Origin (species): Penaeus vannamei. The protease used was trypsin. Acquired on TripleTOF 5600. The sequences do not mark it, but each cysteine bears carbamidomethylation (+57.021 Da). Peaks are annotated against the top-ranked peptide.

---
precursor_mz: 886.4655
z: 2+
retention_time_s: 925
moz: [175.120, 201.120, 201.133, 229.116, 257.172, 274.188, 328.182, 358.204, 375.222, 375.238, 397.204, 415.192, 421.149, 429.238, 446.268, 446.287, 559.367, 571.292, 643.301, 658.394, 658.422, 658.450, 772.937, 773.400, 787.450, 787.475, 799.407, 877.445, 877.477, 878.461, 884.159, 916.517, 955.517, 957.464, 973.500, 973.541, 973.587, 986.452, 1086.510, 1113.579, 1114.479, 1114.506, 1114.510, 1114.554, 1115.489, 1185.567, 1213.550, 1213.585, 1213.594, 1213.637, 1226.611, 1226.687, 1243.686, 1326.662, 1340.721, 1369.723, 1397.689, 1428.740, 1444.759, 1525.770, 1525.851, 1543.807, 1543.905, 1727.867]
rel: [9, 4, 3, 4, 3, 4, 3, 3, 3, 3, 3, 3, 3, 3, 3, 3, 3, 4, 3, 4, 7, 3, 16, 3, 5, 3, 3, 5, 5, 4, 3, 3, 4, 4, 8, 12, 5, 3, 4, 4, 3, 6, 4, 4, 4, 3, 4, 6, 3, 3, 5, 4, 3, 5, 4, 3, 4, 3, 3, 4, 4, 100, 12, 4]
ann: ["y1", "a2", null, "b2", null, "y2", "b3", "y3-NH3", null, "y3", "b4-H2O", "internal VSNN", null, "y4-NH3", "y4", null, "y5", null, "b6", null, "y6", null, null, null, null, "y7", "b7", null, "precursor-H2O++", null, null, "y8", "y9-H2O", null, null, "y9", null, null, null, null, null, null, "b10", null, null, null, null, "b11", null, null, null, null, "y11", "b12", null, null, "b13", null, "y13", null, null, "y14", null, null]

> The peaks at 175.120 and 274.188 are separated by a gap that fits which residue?
Taking the difference yields 99.068, in agreement with valine (V), residue mass 99.068.

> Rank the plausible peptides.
{"IDVSNNRGEEVLATVR": "99%"}

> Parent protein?
Hemocyanin (C7M84_016210, A0A3R7Q123), residues 486 to 501 (other genes whose proteins hold it: 2).

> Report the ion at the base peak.
The signal at m/z 1543.807 is annotated y14: the last 14 residues (VSNNRGEEVLATVR), charge 1+.